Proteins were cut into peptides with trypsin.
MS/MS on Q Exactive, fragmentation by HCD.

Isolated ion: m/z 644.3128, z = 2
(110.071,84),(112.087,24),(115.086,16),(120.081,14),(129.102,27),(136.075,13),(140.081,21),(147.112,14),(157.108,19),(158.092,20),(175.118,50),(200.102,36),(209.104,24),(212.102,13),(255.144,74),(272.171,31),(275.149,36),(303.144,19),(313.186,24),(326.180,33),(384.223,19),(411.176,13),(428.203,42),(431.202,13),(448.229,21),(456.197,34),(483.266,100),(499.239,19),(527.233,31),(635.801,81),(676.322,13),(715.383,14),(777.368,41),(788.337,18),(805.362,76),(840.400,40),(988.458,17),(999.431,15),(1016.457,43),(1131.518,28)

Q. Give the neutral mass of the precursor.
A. It comes to 1286.611 Da, via (m/z − 1.00728) × 2.

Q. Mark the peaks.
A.
112.09,imm(R-NH3)
136.08,imm(Y)
157.11,y1-H2O+
158.09,y1-NH3+
175.12,y1+
212.10,int(PN)
255.14,y2-NH3+
272.17,y2+
303.14,b2-NH3+
431.20,b3-NH3+
448.23,b3+
483.27,y4+
635.80,parent-NH3++
676.32,b5+
777.37,a6+
788.34,b6-NH3+
805.36,b6+
840.40,y7+
988.46,a8+
999.43,b8-NH3+
1016.46,b8+
1131.52,y9+

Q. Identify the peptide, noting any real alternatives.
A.
* RYQPMEPNPR (prob. 99%)